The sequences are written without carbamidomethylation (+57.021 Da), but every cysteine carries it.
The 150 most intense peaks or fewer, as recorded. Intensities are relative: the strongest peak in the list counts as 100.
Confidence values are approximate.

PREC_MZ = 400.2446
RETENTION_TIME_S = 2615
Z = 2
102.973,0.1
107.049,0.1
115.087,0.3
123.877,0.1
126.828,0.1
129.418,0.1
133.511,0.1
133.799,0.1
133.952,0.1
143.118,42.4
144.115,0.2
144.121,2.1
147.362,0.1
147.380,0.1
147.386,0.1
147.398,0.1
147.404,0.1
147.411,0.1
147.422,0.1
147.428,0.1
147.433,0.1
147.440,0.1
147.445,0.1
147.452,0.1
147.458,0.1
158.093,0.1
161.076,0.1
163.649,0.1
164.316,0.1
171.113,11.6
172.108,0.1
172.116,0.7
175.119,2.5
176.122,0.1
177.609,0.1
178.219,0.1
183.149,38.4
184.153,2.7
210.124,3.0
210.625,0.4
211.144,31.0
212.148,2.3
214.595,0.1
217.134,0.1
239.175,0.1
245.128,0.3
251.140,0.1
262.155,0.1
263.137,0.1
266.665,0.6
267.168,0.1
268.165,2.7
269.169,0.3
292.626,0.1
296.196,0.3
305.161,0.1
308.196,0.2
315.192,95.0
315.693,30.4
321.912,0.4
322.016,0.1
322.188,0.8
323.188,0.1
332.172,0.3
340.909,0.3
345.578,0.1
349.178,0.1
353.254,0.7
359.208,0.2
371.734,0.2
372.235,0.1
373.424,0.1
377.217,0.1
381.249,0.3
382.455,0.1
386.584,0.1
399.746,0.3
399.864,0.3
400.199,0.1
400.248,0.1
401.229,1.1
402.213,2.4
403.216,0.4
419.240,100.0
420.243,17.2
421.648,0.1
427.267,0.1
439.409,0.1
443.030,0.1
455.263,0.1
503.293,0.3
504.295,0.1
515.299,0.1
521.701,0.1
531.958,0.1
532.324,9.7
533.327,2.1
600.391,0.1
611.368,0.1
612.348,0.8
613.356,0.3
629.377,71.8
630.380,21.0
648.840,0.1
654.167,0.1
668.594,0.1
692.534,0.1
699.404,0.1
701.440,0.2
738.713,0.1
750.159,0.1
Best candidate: GLPLPFR (prob. 95%)
Formula: C39H62N10O8
Calculated monoisotopic mass: 798.4752 Da
Error: -0.7 ppm
Matched intensity: 98%
Cleavages seen: 6 of 6
Precursor neutral mass: 798.475 Da
Stretches of unproven order: none
Peak annotations: 175.119 y1+ | 322.188 y2+ | 419.240 y3+ | 532.324 y4+ | 266.665 y4++ | 629.377 y5+ | 315.192 y5++ | 371.734 y6++ | 171.113 b2+ | 268.165 b3+ | 381.249 b4+ | 158.093 y1-NH3+ | 305.161 y2-NH3+ | 401.229 y3-H2O+ | 402.213 y3-NH3+ | 515.299 y4-NH3+ | 612.348 y5-NH3+ | 143.118 a2+ | 353.254 a4+ | 400.248 precursor++ | 183.149 int. LP-CO | 211.144 int. LP | 217.134 int. PF-CO | 245.128 int. PF | 308.196 int. PLP | 455.263 int. PLPF | 144.121 a2+ 13C | 172.116 b2+ 13C | 176.122 y1+ 13C | 184.153 int. LP-CO 13C | 212.148 int. LP 13C | 267.168 y4++ 13C | 269.169 b3+ 13C | 315.693 y5++ 13C | 323.188 y2+ 13C | 372.235 y6++ 13C | 403.216 y3-NH3+ 13C | 420.243 y3+ 13C | 533.327 y4+ 13C | 613.356 y5-NH3+ 13C | 630.380 y5+ 13C

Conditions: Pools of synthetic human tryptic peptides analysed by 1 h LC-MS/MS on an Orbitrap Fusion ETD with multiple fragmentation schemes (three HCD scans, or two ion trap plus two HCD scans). Peptide fragmentation: HCD. The peptides are synthetic standards.